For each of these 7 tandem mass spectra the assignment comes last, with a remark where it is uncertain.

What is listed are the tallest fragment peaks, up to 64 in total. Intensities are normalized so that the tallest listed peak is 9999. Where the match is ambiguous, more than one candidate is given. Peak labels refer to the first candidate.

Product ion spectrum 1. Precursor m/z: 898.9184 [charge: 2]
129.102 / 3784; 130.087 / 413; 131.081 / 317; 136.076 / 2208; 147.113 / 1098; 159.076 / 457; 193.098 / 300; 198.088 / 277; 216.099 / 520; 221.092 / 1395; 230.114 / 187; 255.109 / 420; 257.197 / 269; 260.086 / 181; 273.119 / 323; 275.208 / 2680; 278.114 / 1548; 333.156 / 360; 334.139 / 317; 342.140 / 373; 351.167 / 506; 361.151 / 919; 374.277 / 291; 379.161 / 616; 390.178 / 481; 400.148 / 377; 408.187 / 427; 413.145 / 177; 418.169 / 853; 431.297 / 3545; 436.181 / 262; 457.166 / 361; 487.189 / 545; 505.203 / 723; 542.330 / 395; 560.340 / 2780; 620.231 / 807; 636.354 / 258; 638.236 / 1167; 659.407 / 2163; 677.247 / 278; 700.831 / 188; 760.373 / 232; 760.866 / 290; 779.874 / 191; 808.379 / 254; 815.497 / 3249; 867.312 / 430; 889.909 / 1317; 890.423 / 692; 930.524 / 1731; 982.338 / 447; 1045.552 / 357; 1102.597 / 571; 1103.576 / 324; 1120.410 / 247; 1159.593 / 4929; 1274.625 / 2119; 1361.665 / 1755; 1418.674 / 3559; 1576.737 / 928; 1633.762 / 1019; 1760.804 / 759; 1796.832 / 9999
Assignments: y1 (147.113); y2 (275.208); y3 (374.277); y4 (431.297); y5 (560.340); y6 (659.407); y8 (815.497); y9 (930.524); y10 (1045.552); y12 (1159.593); y13 (1274.625); y14 (1361.665); y15 (1418.674); y16^2+ (760.373); y17 (1576.737); y18 (1633.762); b2 (221.092); b3 (278.114); b4 (379.161); b5 (436.181); b7 (638.236); b10 (867.312); b11 (982.338); y1-H2O (129.102); y1-NH3 (130.087); y2-H2O (257.197); y5-H2O (542.330); y15-H2O^2+ (700.831); y17-H2O^2+ (779.874); y18-H2O^2+ (808.379); b4-H2O (361.151); b5-H2O (418.169); b6-H2O (505.203); b7-H2O (620.231); b8-H2O (677.247); b13-H2O (1120.410); a2 (193.098); a4 (351.167); a5 (408.187); p-H2O^2+ (889.909); p (1796.832); GT-CO internal (131.081); GT internal (159.076); GGT-H2O internal (198.088); GGT internal (216.099); GSD internal (260.086); GGTG internal (273.119); Imm-Y (136.076)
Rank 1: YGGTGSDGGDDGVVEGVKK [secure]
PTMs: none | Molecular formula: C74H117N21O31 | Precursor mass error: -0.1 ppm | Share of listed intensity explained: 91% | Bond coverage: 16 of 18

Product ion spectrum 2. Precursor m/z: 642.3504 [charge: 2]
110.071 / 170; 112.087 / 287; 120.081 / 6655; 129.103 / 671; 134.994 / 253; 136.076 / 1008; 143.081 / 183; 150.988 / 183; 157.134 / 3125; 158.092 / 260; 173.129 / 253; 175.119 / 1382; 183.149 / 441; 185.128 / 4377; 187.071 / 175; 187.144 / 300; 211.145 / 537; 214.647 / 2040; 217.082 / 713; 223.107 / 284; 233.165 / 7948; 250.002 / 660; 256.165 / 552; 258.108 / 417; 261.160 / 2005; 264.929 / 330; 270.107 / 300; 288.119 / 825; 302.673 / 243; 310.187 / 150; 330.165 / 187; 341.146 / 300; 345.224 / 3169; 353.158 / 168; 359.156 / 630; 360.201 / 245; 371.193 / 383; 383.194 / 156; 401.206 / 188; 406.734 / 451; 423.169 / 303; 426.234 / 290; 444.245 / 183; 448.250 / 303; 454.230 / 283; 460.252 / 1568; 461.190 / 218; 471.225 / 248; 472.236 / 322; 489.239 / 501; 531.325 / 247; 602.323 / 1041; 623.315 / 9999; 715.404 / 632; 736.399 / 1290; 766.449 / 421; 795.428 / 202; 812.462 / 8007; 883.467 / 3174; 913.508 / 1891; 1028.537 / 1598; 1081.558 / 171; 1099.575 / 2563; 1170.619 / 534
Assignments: y1 (175.119); y3 (360.201); y4 (489.239); y5 (602.323); y6 (715.404); y7 (812.462); y7^2+ (406.734); y8 (913.508); y9 (1028.537); y10 (1099.575); y11 (1170.619); b2 (185.128); b3 (256.165); b4 (371.193); b5 (472.236); y1-NH3 (158.092); y7-NH3 (795.428); y8-H2O^2+ (448.250); y10-H2O (1081.558); b5-H2O (454.230); a2 (157.134); a5 (444.245); AAD internal (258.108); ADT-H2O internal (270.107); ADT internal (288.119); AADT internal (359.156); Imm-R-NH3 (112.087)
Rank 1: LAADTPLLT(fo)GQR [probable]
PTMs: formylation on T9 | Molecular formula: C55H94N16O19 | Precursor mass error: -1.5 ppm | Share of listed intensity explained: 40% | Bond coverage: 10 of 11

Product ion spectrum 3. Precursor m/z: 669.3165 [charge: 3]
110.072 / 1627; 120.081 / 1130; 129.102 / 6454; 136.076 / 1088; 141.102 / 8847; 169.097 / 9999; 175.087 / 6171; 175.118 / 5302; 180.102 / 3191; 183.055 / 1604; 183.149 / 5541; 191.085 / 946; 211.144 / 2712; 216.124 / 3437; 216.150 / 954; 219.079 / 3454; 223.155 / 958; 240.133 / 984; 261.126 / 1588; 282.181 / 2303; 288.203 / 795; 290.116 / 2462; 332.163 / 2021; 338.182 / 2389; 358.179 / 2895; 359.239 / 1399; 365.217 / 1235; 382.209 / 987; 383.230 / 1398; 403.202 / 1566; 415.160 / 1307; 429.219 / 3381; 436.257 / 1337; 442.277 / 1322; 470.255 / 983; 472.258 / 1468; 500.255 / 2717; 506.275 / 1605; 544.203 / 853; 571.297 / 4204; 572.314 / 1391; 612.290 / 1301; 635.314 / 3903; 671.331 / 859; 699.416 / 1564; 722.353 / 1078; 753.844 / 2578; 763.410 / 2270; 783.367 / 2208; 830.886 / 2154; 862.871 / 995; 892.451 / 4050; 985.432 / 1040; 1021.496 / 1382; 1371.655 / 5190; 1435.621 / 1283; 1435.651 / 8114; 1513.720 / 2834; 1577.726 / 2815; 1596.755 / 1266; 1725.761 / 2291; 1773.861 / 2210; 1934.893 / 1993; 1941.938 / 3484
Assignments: y1 (175.118); y2 (288.203); y3 (359.239); y4 (506.275); y5 (635.314); y6 (763.410); y6^2+ (382.209); y7 (892.451); y8 (1021.496); y14^2+ (862.871); y16 (1934.893); b2 (169.097); b3 (282.181); b9 (985.432); y4-CH4SO (442.277); y6-CH4SO (699.416); y14-CH4SO^2+ (830.886); a2 (141.102); AAP internal (240.133); M(ox)AL internal (332.163)
Rank 1: APLMAAPDW(diox)EEKEM(ox)ALR [probable]
PTMs: dioxidation on W9 and oxidation on M14 | Molecular formula: C86H136N22O29S2 | Precursor mass error: -0.4 ppm | Share of listed intensity explained: 34% | Bond coverage: 11 of 16

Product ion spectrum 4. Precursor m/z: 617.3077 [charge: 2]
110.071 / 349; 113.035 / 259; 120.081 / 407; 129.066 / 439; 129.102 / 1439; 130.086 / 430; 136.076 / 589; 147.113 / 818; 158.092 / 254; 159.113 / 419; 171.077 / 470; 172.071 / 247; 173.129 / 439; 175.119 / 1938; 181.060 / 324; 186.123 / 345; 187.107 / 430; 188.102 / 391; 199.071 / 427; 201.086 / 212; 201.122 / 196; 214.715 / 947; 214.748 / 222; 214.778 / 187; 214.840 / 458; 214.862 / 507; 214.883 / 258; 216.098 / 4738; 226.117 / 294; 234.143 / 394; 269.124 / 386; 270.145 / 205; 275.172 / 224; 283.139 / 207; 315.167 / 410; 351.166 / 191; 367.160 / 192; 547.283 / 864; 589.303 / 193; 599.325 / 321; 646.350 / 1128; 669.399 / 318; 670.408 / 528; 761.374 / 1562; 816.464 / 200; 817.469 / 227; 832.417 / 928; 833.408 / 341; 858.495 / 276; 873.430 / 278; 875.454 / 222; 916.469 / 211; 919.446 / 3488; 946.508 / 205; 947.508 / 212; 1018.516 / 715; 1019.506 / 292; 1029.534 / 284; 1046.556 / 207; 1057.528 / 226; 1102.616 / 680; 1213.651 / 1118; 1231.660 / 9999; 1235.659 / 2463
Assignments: y1 (175.119); y5 (547.283); y6 (646.350); y7 (761.374); y8 (832.417); y9 (919.446); y10 (1018.516); b2 (216.098); b3 (315.167); y1-NH3 (158.092); b2-NH3 (199.071); a2 (188.102)
Rank 1: TNVSADVASS(fo)VR [uncertain]; else TNVSADVAS(fo)SVR [uncertain]

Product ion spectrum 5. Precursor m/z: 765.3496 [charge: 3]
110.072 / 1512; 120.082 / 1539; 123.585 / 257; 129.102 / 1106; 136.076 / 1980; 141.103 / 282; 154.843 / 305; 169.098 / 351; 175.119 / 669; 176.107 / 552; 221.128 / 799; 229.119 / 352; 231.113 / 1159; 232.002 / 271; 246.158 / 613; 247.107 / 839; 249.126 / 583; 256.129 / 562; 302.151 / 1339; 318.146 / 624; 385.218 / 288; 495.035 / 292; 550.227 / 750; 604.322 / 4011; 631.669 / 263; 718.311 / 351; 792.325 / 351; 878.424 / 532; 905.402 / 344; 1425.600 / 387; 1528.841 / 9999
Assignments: y1 (175.119); y6 (604.322); b4 (550.227); b7 (792.325); b8 (905.402); b13 (1425.600); PGF internal (302.151); Imm-H (110.072); Imm-F (120.082); Imm-Y (136.076)
Rank 1: DRYN(deam)GGQLQGYGDQHPGFAGR [probable]
PTMs: deamidation on N4 | Molecular formula: C98H140N32O33 | Precursor mass error: +0.4 ppm | Share of listed intensity explained: 39% | Bond coverage: 6 of 20

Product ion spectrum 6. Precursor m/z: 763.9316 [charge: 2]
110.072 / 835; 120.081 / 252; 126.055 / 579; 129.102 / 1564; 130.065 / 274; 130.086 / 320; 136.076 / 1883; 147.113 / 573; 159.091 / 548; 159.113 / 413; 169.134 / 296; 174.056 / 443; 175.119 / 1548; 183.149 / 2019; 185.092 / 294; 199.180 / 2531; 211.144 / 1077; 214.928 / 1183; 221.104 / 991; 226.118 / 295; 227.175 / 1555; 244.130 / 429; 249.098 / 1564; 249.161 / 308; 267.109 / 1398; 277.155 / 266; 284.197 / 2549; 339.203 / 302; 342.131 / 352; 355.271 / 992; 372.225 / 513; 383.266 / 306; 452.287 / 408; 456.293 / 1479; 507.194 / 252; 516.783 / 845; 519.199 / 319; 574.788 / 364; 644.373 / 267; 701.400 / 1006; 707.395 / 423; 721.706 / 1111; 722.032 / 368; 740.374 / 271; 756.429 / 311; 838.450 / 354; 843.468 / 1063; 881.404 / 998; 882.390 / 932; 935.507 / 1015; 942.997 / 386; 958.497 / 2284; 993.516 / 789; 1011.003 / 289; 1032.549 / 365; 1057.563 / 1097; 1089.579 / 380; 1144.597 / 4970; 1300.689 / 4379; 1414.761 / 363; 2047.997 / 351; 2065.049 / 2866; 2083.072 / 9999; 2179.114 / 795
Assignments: y1 (175.119); y4 (456.293); y8 (843.468); y9 (958.497); y10 (1057.563); y11 (1144.597); y13 (1300.689); y14^2+ (707.395); b2 (227.175); b3 (284.197); b4 (383.266); b5-H2O (452.287); a2 (199.180); a4 (355.271); GVS-H2O internal (226.118); GVS internal (244.130)
Rank 1: IIGVSVDSS(fo)GKPALR [favoured]; else IIGVSVDSSGK(fo)PALR [outside chance]; else IIGVSVDS(fo)SGKPALR [outside chance]

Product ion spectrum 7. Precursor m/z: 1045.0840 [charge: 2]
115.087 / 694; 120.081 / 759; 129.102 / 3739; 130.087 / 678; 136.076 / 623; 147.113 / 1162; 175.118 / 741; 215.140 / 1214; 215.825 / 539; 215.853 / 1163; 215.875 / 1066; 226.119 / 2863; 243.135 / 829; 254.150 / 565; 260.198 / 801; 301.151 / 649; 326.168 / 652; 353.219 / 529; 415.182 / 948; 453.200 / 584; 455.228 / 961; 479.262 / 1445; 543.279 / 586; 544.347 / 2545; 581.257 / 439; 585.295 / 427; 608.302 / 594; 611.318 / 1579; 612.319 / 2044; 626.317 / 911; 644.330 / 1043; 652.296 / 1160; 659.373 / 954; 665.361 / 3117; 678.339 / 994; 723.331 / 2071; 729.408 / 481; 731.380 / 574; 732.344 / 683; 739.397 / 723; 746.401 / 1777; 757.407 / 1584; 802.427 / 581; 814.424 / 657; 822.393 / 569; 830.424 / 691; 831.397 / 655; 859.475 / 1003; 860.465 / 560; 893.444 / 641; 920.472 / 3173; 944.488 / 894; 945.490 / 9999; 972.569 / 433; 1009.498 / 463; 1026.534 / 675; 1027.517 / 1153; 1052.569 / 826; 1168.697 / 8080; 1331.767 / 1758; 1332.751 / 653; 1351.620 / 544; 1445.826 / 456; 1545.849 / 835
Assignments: y1 (147.113); y2 (260.198); y5 (544.347); y6 (659.373); y7 (746.401); y8 (859.475); y9 (972.569); y11 (1168.697); y12 (1331.767); b2 (243.135); b4 (415.182); b5 (543.279); b6 (644.330); b7 (757.407); b8 (920.472); y1-H2O (129.102); y1-NH3 (130.087); b6-H2O (626.317); b7-H2O (739.397); a2 (215.140); GDK internal (301.151); Imm-Y (136.076)
Rank 1: IEGDKTLYPVLLSN(deam)GNLIK as its M+1 isotope [probable]
PTMs: deamidation on N14 | Molecular formula: C95H158N22O30 | Share of listed intensity explained: 43% | Bond coverage: 13 of 18

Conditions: Sample origin: Brachypodium distachyon. Digestion enzyme: trypsin. The measurements were made on Q Exactive HF. Processing: isotope clusters collapsed and converted to charge 1; other peaks left as measured.